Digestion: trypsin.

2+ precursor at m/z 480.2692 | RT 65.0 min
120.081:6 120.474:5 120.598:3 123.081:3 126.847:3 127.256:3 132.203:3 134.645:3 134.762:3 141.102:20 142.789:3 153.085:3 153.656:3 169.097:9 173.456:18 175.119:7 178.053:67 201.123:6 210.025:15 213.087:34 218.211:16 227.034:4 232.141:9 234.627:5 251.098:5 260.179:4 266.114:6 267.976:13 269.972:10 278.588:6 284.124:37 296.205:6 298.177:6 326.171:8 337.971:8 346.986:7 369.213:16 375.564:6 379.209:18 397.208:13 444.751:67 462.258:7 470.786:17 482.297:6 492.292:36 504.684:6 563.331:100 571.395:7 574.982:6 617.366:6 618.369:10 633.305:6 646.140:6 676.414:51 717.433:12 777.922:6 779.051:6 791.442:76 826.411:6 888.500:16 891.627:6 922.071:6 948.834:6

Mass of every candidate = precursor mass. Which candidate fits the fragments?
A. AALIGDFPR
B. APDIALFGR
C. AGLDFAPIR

B. b and y ions matched: 3 for A, 12 for B and 3 for C.

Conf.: 0.99
Interpreted peaks:
175.119: y1
232.141: y2
379.209: y3
492.292: y4
563.331: y5
676.414: y6
791.442: y7
888.500: y8
444.751: y8++
169.097: b2
284.124: b3
397.208: b4
266.114: b3-H2O
141.102: a2
369.213: a4
213.087: internal-PD
326.171: internal-PDI
120.081: imm. F